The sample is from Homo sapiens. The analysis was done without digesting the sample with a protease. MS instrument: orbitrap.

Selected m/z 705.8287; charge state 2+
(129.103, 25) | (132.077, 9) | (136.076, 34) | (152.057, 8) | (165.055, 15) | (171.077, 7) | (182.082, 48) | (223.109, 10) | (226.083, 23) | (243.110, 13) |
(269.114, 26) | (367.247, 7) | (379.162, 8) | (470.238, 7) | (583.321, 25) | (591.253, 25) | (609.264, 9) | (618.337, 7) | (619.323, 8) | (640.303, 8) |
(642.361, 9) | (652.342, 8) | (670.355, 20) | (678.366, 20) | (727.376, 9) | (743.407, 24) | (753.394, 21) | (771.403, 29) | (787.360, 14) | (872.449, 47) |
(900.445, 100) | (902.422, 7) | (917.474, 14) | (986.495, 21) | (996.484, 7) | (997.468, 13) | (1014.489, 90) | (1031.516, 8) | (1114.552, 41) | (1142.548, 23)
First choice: LPRSESTENQSY
Match probability: 99%
Elemental formula: C58H91N17O24 | Monoisotopic mass: 1409.6423 Da | Precursor mass error: +0.4 ppm | Intensity explained: 73% | Bonds covered: 8 of 11 | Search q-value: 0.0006 | Species: Homo sapiens | Neutral mass: 1409.643 Da
What each peak is:
900.445: b8
1014.489: b9
182.082: y1
872.449: a8
1114.552: a10
136.076: imm. Y
771.403: b7
269.114: y2
583.321: b5
743.407: a7
1142.548: b10
753.394: b7-18
986.495: a9
670.355: b6
243.110: internal NQ
997.468: b9-17
642.361: a6
379.162: y3-18
652.342: b6-18
470.238: internal PRSE
367.247: b3
996.484: b9-18